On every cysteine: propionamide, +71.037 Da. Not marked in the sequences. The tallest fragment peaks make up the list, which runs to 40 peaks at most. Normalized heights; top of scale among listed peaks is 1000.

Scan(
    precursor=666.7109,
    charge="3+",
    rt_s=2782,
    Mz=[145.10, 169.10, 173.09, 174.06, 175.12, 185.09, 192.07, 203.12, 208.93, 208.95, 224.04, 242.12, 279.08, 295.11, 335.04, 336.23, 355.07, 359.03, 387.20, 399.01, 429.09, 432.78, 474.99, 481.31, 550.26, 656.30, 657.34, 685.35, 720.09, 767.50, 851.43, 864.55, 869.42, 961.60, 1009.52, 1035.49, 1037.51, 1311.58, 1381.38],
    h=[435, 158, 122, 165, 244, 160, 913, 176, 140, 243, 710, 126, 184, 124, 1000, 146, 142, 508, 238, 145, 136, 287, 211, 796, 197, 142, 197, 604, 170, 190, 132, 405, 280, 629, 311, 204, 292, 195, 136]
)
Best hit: RMASPAAPSPAPPPISPIIK (prob. 0.90)
PTMs: none | Cleavages seen: 4 of 19 | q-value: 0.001 | Organism: Mus musculus | Observed mass: 1997.111 Da | Order taken from the database: R1-A7, P8-A11, P14-K20
Peak assignments: y8++ (432.78), y9++ (481.31), a7+ (657.34), b7+ (685.35), y7+ (767.50), y8+ (864.55), y9+ (961.60), a11+ (1009.52), b11+ (1037.51)

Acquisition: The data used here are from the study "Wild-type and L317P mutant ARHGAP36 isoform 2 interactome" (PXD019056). The specimen is from Mus musculus. The sample: strain: NIH-3T3; material: fibroblast cells; treatment: retroviral transduction of ARHGAP36-LAP; time: 24 hours after transduction; medium: DMEM with 10% calf serum; extract: LAP tandem affinity purification (anti-GFP and S-protein beads), on-bead digest. Enzymatic digestion was performed using trypsin.